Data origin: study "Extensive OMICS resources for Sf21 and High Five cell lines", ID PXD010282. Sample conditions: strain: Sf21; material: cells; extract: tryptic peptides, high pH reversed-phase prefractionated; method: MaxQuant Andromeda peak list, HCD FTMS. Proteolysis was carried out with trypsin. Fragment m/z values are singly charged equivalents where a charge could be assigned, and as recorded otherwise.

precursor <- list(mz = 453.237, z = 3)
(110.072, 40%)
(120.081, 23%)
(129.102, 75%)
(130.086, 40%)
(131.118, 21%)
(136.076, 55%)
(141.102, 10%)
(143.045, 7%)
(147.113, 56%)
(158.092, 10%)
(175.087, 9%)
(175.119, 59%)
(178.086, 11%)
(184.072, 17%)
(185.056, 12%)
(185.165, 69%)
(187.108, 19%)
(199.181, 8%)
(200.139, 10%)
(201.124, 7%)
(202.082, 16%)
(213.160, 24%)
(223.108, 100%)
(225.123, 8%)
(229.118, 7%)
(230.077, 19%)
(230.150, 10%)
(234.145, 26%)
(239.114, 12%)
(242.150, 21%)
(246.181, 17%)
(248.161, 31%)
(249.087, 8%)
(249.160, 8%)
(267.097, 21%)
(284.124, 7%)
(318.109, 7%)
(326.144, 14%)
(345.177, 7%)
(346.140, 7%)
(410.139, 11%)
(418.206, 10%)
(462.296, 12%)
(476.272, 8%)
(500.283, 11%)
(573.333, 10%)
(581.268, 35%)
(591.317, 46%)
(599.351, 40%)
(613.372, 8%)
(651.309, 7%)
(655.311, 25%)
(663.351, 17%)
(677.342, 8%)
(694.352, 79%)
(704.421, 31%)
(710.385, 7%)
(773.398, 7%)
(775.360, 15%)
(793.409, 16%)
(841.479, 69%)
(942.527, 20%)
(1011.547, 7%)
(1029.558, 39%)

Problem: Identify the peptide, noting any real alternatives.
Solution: NDVSTHIETLTK (secure, 99%)

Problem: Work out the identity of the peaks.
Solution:
110.072  Imm-H
129.102  y1-H2O
130.086  y1-NH3
147.113  y1
202.082  a2
230.077  b2
230.150  y2-H2O
248.161  y2
326.144  int. STH
462.296  y4
704.421  y6
841.479  y7
942.527  y8
1011.547  y9-H2O
1029.558  y9